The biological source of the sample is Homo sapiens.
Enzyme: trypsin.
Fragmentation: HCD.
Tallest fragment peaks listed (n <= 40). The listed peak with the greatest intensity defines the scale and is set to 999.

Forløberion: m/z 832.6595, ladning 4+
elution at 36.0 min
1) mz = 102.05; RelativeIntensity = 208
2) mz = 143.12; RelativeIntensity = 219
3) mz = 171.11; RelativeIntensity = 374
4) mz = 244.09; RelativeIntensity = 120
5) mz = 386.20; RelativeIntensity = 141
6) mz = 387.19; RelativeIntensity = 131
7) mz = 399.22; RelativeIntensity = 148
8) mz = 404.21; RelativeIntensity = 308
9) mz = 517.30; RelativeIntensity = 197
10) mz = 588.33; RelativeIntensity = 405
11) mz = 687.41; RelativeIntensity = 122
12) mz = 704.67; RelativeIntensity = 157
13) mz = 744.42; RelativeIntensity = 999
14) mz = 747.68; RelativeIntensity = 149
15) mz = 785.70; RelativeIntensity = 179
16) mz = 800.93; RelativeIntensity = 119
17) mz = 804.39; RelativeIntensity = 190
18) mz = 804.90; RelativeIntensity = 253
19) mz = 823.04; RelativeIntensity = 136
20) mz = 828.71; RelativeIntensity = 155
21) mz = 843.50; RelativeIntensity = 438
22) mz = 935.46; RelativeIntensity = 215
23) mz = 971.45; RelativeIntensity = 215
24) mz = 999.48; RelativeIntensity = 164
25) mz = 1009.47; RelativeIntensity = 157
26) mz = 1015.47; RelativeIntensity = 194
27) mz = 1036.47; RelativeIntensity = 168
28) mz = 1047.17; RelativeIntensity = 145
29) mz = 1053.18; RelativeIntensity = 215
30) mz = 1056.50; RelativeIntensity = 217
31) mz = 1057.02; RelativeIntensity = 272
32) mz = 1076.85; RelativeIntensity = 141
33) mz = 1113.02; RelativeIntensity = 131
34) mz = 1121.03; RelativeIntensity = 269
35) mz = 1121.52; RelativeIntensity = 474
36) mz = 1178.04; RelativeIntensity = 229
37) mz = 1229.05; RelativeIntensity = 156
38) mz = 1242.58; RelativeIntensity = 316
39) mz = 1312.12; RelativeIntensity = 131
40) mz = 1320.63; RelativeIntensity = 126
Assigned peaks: E immonium at 102.05, a2 at 143.12, b2 at 171.11, internal NE at 244.09, y3-H2O at 386.20, y3-NH3 at 387.19, b4 at 399.22, y3 at 404.21, y4 at 517.30, y5 at 588.33, y6 at 687.41, b18(3+) at 704.67, y7 at 744.42, b19(3+) at 747.68, b20(3+) at 785.70, b14(2+) at 804.39, b14(2+) iso1 at 804.90, b21(3+) at 828.71, y8 at 843.50, b16(2+) at 935.46, b17(2+) at 999.48, b18(2+) at 1056.50, b19(2+) at 1121.03, b20(2+) at 1178.04, b21(2+) at 1242.58
Match: VAIDVGYRHIDC(cam)AHVYQNENEVGVAIQEK isolated at M+1, 0.90
Chemical formula: C144H224N42O47S; Explained intensity: 69%; Protein's organism: Homo sapiens